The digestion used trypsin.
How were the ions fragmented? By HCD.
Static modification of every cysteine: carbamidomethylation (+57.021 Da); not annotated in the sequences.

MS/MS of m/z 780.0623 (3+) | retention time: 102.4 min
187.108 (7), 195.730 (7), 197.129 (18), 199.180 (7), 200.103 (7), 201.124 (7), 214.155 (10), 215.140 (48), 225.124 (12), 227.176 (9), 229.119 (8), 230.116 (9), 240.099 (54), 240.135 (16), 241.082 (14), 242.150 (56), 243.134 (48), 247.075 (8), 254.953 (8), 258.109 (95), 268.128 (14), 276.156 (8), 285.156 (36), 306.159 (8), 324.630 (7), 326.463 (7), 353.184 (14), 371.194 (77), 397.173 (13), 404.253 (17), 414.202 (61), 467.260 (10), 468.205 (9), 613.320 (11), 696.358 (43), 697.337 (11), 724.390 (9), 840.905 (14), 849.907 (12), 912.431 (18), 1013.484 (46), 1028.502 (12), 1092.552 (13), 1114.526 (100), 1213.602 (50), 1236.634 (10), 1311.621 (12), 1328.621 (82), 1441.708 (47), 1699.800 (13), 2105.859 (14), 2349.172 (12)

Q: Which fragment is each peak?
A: 1114.526 [y9+]; 258.109 [int QE]; 1328.621 [y11+]; 371.194 [int QEI]; 414.202 [b3+]; 242.150 [int QL]; 240.099 [int QE-H2O]; 1213.602 [y10+]; 215.140 [int EI-CO]; 243.134 [int EI]; 1441.708 [y12+]; 1013.484 [y8+]; 696.358 [y5+]; 285.156 [b2+]; 912.431 [y7+]; 404.253 [y3+]; 268.128 [b2-NH3+]; 353.184 [int QEI-H2O]; 840.905 [y14-H2O++]; 397.173 [b3-NH3+]; 849.907 [y14++]; 225.124 [int EI-H2O]; 214.155 [int QL-CO]; 227.176 [int II]; 230.116 [int QE-CO]; 276.156 [y2+]; 229.119 [int LD]; 199.180 [int II-CO]; 201.124 [int VT]

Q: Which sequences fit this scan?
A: (carb)-IQEIIEQLDVTTSEYEKEK
Match confidence: near certain, 99%